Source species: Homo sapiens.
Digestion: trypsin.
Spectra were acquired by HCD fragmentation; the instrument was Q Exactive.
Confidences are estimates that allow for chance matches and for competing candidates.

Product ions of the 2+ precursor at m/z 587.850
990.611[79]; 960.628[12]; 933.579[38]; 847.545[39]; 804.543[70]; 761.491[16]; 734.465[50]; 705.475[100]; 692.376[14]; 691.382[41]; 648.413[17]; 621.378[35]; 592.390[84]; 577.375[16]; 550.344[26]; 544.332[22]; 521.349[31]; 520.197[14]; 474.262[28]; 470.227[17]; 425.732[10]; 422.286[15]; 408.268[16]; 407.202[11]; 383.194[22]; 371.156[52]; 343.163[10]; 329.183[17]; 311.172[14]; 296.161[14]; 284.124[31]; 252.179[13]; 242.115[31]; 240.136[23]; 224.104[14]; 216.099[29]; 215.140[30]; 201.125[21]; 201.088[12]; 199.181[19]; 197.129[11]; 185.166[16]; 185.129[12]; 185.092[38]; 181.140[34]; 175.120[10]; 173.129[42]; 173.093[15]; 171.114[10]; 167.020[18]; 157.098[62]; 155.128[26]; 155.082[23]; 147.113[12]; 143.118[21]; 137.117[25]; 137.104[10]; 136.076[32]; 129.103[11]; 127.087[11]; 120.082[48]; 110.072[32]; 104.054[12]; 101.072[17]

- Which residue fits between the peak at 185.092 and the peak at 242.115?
  The gap comes to 57.023. The residue that fits is glycine (G), residue mass 57.021.

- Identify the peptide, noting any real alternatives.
  SPGEVLALVQR(+6)
Estimated probability: 0.99

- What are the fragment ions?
  101.072 is immonium Q; 127.087 is PG-CO internal; 155.082 is PG internal; 157.098 is a2; 181.140 is y1; 185.092 is b2; 185.129 is LA internal; 224.104 is b3-H2O; 242.115 is b3; 284.124 is PGE internal; 343.163 is a4; 371.156 is b4; 383.194 is PGEV internal; 408.268 is y3; 470.227 is b5; 521.349 is y4; 544.332 is y10++; 592.390 is y5; 705.475 is y6; 804.543 is y7; 933.579 is y8; 990.611 is y9

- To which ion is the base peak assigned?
  m/z 705.475 is due to y6, that is, the last 6 residues (LALVQR), charge 1+.

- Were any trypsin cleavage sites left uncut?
  Zero.

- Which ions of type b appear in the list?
  b2, b3, b4 and b5.

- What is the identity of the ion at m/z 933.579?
  Assignment for m/z 933.579: y8, i.e. the last 8 residues (EVLALVQR), charge 1+.